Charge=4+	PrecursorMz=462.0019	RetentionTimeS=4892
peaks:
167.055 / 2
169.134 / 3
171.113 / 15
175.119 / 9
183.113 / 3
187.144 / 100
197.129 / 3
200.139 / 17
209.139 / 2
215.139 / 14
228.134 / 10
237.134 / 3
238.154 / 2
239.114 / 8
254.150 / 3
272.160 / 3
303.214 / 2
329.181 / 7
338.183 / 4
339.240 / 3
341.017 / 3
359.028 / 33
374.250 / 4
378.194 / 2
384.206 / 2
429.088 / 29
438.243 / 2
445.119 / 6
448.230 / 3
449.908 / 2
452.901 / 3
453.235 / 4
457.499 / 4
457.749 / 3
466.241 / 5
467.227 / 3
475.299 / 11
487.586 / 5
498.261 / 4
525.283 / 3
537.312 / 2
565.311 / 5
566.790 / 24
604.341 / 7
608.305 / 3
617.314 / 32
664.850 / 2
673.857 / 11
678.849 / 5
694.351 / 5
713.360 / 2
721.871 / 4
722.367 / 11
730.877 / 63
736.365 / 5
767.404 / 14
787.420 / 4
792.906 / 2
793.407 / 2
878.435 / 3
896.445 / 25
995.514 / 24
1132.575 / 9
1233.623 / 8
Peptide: GITINITHVEYETAKR
Match probability: 99%
Other candidates: nothing close
Modifications: none; Calculated monoisotopic mass: 1843.9792 Da; Precursor error: -0.4 ppm; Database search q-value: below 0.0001; Observed mass: 1843.978 Da
Annotation: IT-CO internal (187.144) | y12++ (730.877) | y10++ (617.314) | y7 (896.445) | y9++ (566.790) | y8 (995.514) | AK internal (200.139) | b2 (171.113) | IT internal (215.139) | y6 (767.404) | y4 (475.299) | y11++ (673.857) | y12-NH3++ (722.367) | IN internal (228.134) | y1 (175.119) | y9 (1132.575) | y10 (1233.623) | TH internal (239.114) | TIN internal (329.181) | y5 (604.341) | NITH internal (466.241) | y12+++ (487.586) | y12-H2O++ (721.871) | y13++ (787.420) | y3 (374.250) | prec-H2O++++ (457.499) | y8++ (498.261) | THV internal (338.183) | y13+++ (525.283) | b3 (272.160) | HV internal (237.134) | IT-H2O internal (197.129) | b3-H2O (254.150) | y10-H2O++ (608.305) | THVE internal (467.227) | prec-NH3++++ (457.749) | y7-H2O (878.435) | y2 (303.214) | HV-CO internal (209.139) | y6++ (384.206) | y9+++ (378.194) | y11-H2O++ (664.850) | y4++ (238.154)

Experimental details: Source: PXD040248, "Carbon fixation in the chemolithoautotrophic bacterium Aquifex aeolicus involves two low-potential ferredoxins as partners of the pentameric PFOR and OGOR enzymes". The origin of the sample is Aquifex aeolicus. The proteins underwent trypsin digestion. How were the spectra acquired? On Q Exactive, using HCD.